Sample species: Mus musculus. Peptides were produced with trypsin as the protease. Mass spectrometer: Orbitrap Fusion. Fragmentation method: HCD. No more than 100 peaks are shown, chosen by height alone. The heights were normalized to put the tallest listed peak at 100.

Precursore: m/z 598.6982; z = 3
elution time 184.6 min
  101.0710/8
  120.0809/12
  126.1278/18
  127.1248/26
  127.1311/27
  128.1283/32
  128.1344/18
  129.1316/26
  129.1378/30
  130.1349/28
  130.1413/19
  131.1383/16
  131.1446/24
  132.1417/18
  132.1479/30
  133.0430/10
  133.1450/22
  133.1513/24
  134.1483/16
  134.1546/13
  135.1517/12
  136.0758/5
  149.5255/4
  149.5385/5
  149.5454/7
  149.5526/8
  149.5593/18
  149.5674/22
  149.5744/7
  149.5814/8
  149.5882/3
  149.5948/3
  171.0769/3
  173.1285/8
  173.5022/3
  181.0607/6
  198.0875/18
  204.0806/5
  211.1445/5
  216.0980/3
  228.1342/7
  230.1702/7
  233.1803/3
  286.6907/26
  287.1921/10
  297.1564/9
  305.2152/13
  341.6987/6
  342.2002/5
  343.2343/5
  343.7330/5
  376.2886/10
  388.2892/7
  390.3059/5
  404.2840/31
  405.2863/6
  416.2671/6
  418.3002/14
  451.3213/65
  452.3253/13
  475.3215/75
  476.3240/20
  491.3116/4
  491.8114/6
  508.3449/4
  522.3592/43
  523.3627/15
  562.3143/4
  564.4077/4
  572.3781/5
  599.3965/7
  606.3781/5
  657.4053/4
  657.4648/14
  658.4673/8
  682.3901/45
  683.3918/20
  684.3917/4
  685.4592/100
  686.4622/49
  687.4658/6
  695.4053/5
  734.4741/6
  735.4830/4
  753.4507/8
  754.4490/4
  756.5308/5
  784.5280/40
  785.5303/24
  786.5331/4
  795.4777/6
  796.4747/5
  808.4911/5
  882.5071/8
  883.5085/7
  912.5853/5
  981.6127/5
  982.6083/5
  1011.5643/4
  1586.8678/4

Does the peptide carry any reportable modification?
Yes, the peptide carries a TMTpro tag on the N-terminus, carbamidomethylation on C9 and a TMTpro tag on K11.

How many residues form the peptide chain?
Residue count: 11.

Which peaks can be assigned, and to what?
101.0710 immonium Q, 126.1278 tag reporter, 127.1248 tag reporter, 127.1311 tag reporter, 128.1283 tag reporter, 128.1344 tag reporter, 129.1316 tag reporter, 129.1378 tag reporter, 130.1349 tag reporter, 130.1413 tag reporter, 131.1383 tag reporter, 131.1446 tag reporter, 132.1417 tag reporter, 132.1479 tag reporter, 133.0430 immonium C(cam), 133.1450 tag reporter, 133.1513 tag reporter, 134.1483 tag reporter, 134.1546 tag reporter, 135.1517 tag reporter, 198.0875 internal-QS-H2O, 211.1445 internal-PL, 216.0980 internal-QS, 228.1342 internal-VQ, 305.2152 intact tag, 341.6987 y3++, 342.2002 y3++ isotope, 376.2886 a1+, 404.2840 b1+, 405.2863 b1+ isotope, 451.3213 y1+, 452.3253 y1+ isotope, 475.3215 b2+, 476.3240 b2+ isotope, 522.3592 y2+, 523.3627 y2+ isotope, 572.3781 b3+, 657.4648 a4+, 658.4673 a4+ isotope, 682.3901 y3+, 683.3918 y3+ isotope, 684.3917 y3+ 2nd isotope, 685.4592 b4+, 686.4622 b4+ isotope, 687.4658 b4+ 2nd isotope, 756.5308 a5+, 784.5280 b5+, 785.5303 b5+ isotope, 786.5331 b5+ 2nd isotope, 795.4777 y4+, 796.4747 y4+ isotope, 882.5071 y5+, 883.5085 y5+ isotope, 912.5853 b6+, 981.6127 b7-H2O+, 982.6083 b7-H2O+ isotope

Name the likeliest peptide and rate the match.
  (+304.21)-VAPLVQSLC(+57.02)AK(+304.21) | near certain

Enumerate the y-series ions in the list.
y1, y2, y3, y4 and y5.